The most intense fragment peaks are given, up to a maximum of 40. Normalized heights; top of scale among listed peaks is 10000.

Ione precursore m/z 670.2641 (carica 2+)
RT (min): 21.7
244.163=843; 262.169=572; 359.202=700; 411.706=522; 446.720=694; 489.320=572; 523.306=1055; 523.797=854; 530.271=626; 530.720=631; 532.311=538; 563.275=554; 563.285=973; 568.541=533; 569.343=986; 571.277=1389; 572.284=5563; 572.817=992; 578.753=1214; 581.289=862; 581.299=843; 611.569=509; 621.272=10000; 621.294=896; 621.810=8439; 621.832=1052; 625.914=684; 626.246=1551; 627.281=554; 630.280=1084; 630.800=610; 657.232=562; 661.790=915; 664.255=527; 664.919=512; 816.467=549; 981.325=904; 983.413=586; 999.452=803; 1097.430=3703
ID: S[+79.9663]LS[+79.9663]RS[+79.9663]PLPSR
Chance of being right: 30%
Peaks accounted for: 621.272 = parent-H3PO4 2+, 569.343 = y5, 981.325 = b7, 359.202 = y3, 446.720 = y7 2+

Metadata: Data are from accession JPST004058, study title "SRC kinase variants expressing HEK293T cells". The sample was obtained from Homo sapiens. Experimental condition: strain: HEK293T; material: cell lysate; extract: TiO2 phosphopeptide enrichment. Protease used: trypsin.